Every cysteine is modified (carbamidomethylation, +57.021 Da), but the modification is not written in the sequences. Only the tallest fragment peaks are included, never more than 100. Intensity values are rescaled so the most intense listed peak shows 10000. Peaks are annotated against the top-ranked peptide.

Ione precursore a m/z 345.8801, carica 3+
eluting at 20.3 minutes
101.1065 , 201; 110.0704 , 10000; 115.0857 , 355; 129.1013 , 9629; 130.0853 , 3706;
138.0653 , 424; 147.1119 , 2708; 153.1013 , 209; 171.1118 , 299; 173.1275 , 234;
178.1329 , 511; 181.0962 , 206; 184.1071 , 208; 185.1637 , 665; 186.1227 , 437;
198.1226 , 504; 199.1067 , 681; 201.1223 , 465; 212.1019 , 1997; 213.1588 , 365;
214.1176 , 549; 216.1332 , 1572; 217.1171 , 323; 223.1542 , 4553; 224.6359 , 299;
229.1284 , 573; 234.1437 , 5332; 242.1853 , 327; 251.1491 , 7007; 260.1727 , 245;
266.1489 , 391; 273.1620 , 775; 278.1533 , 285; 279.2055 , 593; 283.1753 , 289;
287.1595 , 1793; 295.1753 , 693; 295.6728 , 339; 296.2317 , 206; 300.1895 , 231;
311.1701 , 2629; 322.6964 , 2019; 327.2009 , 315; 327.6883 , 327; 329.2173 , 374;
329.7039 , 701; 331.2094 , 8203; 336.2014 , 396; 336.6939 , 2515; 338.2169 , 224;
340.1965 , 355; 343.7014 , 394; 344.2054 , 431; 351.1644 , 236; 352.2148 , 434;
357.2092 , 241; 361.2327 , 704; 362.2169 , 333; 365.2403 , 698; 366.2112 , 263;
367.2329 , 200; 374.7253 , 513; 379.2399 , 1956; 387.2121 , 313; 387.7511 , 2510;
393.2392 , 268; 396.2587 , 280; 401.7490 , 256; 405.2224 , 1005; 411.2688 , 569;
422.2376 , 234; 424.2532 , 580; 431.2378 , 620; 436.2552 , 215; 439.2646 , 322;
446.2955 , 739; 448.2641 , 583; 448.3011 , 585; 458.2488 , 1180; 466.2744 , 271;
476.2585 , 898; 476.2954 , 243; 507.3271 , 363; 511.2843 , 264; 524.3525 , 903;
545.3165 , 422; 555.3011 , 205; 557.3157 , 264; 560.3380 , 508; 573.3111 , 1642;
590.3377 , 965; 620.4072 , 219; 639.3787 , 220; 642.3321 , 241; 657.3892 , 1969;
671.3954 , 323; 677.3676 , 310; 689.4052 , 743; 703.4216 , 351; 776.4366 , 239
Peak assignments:
ion	m/z
y1	147.1119
y2	234.1437
y4	446.2955
y5	560.3380
y6	657.3892
b2	251.1491
b3	379.2399
b4	476.2954
b5	590.3377
b5 2+	295.6728
b6	689.4052
b7 2+	401.7490
y1-H2O	129.1013
y1-NH3	130.0853
y2-H2O	216.1332
y2-NH3	217.1171
y3-H2O	329.2173
y6-H2O	639.3787
b3-H2O	361.2327
b3-NH3	362.2169
b5-NH3	573.3111
b5-NH3 2+	287.1595
b6-H2O	671.3954
b6-H2O 2+	336.2014
b6-NH3 2+	336.6939
b7-NH3 2+	393.2392
b8-H2O 2+	436.2552
a2	223.1542
a4	448.3011
internal LS-CO	173.1275
internal PN-CO	184.1071
internal VL-CO	185.1637
internal NV-CO	186.1227
internal LS	201.1223
internal PN	212.1019
internal VL	213.1588
internal NV	214.1176
internal LK	242.1853
internal VLS	300.1895
internal PNV	311.1701
internal NVL	327.2009
internal KPN	340.1965
internal PNVL	424.2532
internal KPNV	439.2646
internal PNVLS	511.2843
immonium K	101.1065
immonium H	110.0704
Call: HLKPNVLSK (prob. 0.99)
Elemental formula: C47H82N14O12
Precursor mass error: -5.0 ppm
Bonds covered: 7 of 8
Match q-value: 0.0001
From protein: Tetracycline regulation of excision, RteC (Fjoh_4473, A5FBE3)
Measured neutral mass: 1034.618 Da

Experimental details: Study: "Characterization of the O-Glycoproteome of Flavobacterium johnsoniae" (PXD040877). Taxonomy: Flavobacterium johnsoniae UW101. The sample: strain: UW101; material: soluble fraction; extract: SDS-PAGE gel bands, trypsin digest. The proteins were cleaved with trypsin. The peptides were measured on Orbitrap Fusion Lumos.